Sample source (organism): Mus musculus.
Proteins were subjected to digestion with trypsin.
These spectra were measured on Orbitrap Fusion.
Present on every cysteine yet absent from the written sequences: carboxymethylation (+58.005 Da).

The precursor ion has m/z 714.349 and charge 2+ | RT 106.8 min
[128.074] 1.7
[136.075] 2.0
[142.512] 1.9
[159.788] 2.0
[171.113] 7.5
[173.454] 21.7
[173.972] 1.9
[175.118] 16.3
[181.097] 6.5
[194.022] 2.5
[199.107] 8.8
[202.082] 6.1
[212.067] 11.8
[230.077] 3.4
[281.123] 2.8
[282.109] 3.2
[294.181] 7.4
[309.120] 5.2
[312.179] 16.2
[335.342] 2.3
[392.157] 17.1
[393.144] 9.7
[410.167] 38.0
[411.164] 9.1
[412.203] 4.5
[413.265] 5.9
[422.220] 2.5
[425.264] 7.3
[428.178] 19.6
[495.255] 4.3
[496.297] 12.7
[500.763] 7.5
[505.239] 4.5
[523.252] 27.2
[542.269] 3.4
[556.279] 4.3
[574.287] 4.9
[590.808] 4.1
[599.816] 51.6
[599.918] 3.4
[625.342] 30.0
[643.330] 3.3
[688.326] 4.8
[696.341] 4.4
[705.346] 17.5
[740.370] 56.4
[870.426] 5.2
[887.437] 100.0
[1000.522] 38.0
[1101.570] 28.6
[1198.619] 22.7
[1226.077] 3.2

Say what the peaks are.
| m/z | ion |
|---|---|
| 171.113 | internal PT-28 |
| 175.118 | y1 |
| 181.097 | internal PT-18 |
| 199.107 | internal PT |
| 202.082 | a2 |
| 212.067 | b2-18 |
| 230.077 | b2 |
| 309.120 | b3-18 |
| 312.179 | y2 |
| 410.167 | b4-18 |
| 425.264 | y3 |
| 428.178 | b4 |
| 496.297 | y4 |
| 500.763 | y8^2 |
| 523.252 | b5-18 |
| 574.287 | internal PTLFD |
| 590.808 | y10-18^2 |
| 599.816 | y10^2 |
| 625.342 | y5 |
| 643.330 | y11^2 |
| 688.326 | b6 |
| 705.346 | precursor-18^2 |
| 740.370 | y6 |
| 887.437 | y7 |
| 1000.522 | y8 |
| 1101.570 | y9 |
| 1198.619 | y10 |

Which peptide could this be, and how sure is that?
[+27.9949]-NSPTLFDEALHR
Conf.: probable
Next best: n/a